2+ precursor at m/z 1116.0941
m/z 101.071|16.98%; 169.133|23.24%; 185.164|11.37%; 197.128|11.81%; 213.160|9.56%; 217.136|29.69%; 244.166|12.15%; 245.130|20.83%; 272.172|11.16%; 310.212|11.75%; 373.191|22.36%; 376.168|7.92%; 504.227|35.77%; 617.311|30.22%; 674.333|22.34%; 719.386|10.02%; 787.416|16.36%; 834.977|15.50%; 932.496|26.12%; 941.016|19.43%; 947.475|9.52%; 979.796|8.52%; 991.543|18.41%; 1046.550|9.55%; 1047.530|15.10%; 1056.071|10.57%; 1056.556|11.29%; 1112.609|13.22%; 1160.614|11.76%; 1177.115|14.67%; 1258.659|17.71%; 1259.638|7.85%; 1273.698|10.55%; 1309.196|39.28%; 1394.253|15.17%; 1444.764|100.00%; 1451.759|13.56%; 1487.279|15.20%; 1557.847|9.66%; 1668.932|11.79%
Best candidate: GIPFMQIPTTVVAQVDSSVGGK, probability 60% / another sequence or form, probability 40%
Neutral mass: 2230.174 Da
Ions assigned:
m/z 101.071|16.98% Q immonium; 169.133|23.24% n/a; 185.164|11.37% n/a; 197.128|11.81% n/a; 213.160|9.56% n/a; 217.136|29.69% n/a; 244.166|12.15% n/a; 245.130|20.83% n/a; 272.172|11.16% n/a; 310.212|11.75% n/a; 373.191|22.36% n/a; 376.168|7.92% int PFM; 504.227|35.77% int PFMQ; 617.311|30.22% int PFMQI; 674.333|22.34% b(6); 719.386|10.02% n/a; 787.416|16.36% b(7); 834.977|15.50% n/a; 932.496|26.12% n/a; 941.016|19.43% n/a; 947.475|9.52% y(10); 979.796|8.52% n/a; 991.543|18.41% n/a; 1046.550|9.55% y(11); 1047.530|15.10% n/a; 1056.071|10.57% n/a; 1056.556|11.29% n/a; 1112.609|13.22% n/a; 1160.614|11.76% n/a; 1177.115|14.67% n/a; 1258.659|17.71% n/a; 1259.638|7.85% n/a; 1273.698|10.55% n/a; 1309.196|39.28% n/a; 1394.253|15.17% n/a; 1444.764|100.00% y(15); 1451.759|13.56% n/a; 1487.279|15.20% n/a; 1557.847|9.66% y(16); 1668.932|11.79% n/a
Looks chimeric with: MLQADGITYEIETPDGPLKLLDNVSFNVPR, 3+, precursor 1115.91. Ions: b(2) 245.130, y(2) 272.172, b(3) 373.191, y(6) 719.386, y(8) 932.496, y(11) 1273.698, y(15) 1668.932

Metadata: The biological source of the sample is Akkermansia muciniphila ATCC BAA-835. The sample: strain: MucT (ATCC BAA-835); material: cells; medium: basal medium; treatment: vehicle control; time: 21 h. Protein digestion was performed with trypsin. Fragmentation: HCD; instrument: Orbitrap Exploris 480.